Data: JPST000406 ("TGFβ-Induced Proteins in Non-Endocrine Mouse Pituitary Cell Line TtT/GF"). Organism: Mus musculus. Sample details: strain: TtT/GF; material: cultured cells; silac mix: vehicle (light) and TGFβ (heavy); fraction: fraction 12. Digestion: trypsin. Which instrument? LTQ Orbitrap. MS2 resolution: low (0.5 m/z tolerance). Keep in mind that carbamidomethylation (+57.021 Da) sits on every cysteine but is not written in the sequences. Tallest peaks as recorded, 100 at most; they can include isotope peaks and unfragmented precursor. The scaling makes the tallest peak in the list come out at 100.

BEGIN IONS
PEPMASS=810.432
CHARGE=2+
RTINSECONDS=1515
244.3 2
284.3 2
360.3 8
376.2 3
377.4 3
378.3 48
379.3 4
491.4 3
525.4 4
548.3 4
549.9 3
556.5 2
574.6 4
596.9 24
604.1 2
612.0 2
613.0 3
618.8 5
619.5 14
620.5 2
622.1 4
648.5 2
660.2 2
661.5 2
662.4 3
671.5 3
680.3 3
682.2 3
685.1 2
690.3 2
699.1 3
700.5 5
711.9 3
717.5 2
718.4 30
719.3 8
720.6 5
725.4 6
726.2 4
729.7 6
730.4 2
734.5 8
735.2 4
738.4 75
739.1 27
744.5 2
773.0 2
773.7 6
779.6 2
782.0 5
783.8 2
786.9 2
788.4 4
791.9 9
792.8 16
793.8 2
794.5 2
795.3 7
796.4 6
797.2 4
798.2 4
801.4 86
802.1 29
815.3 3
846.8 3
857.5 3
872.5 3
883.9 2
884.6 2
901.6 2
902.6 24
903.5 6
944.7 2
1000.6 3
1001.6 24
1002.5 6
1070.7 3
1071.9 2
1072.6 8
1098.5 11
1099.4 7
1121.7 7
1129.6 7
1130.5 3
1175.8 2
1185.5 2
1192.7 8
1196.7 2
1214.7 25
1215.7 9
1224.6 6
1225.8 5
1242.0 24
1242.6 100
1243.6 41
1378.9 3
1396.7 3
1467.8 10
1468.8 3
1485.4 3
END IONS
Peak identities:
  378.3 y4
  491.4 y5
  548.3 y6
  619.5 y7
  902.6 y10
  1121.7 y12
  1192.7 y13
  596.9 y13^2+
  1378.9 y15
  738.4 y16^2+
  782.0 y17^2+
  718.4 b8
  872.5 b10
  1001.6 b11
  1072.6 b12
  1129.6 b13
  1242.6 b14
  1396.7 b16
  1467.8 b17
  734.5 b17^2+
  360.3 y4-H2O
  884.6 y10-H2O
  700.5 b8-H2O
  1224.6 b14-H2O
  1214.7 a14
  801.4 prec-H2O^2+
  379.3 y4 M+1
  620.5 y7 M+1
  719.3 b8 M+1
  903.5 y10 M+1
  1002.5 b11 M+1
  1130.5 b13 M+1
  1243.6 b14 M+1
  1468.8 b17 M+1
Peptide: GSPGEAGR[+6.0201]PGEAGLPGAK[+6.0201] [0.99]
PTMs: a heavy SILAC label on R8 and a heavy SILAC label on K18
Elemental formula: C55[13C]12H110N22O24
Explained intensity: 67%
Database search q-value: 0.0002
Precursor neutral mass: 1618.849 Da
Order not shown by the fragments: G4-E5, G7-R8, P9-G10, P15-G16